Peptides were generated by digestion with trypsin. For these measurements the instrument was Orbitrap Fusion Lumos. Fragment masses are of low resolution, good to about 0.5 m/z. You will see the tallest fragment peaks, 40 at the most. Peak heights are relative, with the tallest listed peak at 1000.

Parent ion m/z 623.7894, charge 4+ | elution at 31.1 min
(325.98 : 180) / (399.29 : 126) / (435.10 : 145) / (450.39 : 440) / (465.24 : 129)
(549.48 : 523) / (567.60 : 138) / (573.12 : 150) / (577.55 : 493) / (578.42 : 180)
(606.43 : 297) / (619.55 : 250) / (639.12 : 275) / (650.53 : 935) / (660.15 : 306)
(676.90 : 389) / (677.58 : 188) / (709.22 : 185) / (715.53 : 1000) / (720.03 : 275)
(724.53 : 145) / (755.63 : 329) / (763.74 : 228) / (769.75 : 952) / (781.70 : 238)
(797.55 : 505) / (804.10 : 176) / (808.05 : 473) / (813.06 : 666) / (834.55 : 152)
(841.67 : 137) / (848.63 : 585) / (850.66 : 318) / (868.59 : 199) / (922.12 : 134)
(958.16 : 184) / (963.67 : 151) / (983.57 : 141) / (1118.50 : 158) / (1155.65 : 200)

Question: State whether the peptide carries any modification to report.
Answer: No modifications to list.

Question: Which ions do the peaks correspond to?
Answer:
450.39 y3 +FKR
549.48 y4 +V
650.53 y5 +T
325.98 y5++
797.55 y6 +F
399.29 y6++
868.59 y7 +A
983.57 y8 +D
1155.65 y10 +GD
660.15 y11++ +Y
724.53 y12++ +E
850.66 y14++ +HD
567.60 y14+++
958.16 y16++ +SK
639.12 y16+++
676.90 y17+++ +L
769.75 y19+++ +YD
808.05 y20+++ +D
465.24 b4
755.63 b13++
813.06 b14++ +D
848.63 b15++ +A
922.12 b16++ +F
841.67 y14-H2O++
804.10 b14-H2O++
963.67 b17-H2O++
619.55 precursor-H2O++++

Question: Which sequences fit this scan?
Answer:
* ADYDLSKHDEYGDDAFTVFKR (prob. 99%)

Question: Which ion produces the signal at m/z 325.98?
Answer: The identity of the m/z 325.98 peak is y5++: the last 5 residues (TVFKR), charge 2+.

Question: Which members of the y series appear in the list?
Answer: y3, y4, y5, y6, y7, y8, y10, y11, y12, y14, y16, y17, y19 and y20.

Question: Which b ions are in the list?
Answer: b4, b13, b14, b15 and b16.

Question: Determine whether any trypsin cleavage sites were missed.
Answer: Cleavage did not occur after K7 and K20; the total is 2.